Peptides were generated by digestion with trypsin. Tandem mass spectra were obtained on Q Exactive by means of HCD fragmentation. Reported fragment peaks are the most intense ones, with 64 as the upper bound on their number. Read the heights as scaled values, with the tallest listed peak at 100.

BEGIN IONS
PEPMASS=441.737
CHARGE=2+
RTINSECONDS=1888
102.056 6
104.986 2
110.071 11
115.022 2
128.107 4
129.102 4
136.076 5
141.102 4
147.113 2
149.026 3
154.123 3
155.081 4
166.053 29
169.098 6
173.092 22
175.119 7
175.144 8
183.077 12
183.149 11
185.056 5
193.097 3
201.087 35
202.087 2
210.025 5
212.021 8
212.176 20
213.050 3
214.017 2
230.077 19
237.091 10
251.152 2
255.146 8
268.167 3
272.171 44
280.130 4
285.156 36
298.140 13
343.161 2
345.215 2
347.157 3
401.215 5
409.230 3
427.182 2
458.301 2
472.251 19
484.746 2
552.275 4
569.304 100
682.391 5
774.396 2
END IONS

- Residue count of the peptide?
  Its length is 8 residues.

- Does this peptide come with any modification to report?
  No, none to report.

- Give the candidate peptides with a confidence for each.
  - EAIPAEPR - 0.99

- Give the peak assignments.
    175.119 y1
  272.171 y2
  401.215 y3
  472.251 y4
  569.304 y5
  285.156 y5²⁺
  682.391 y6
  201.087 b2
  255.146 y2-NH3
  552.275 y5-NH3
  183.077 b2-H2O
  102.056 a1
  173.092 a2
  141.102 int(PA-CO)
  169.098 int(PA)
  280.130 int(PAE-H2O)
  298.140 int(PAE)

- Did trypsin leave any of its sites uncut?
  No missed sites.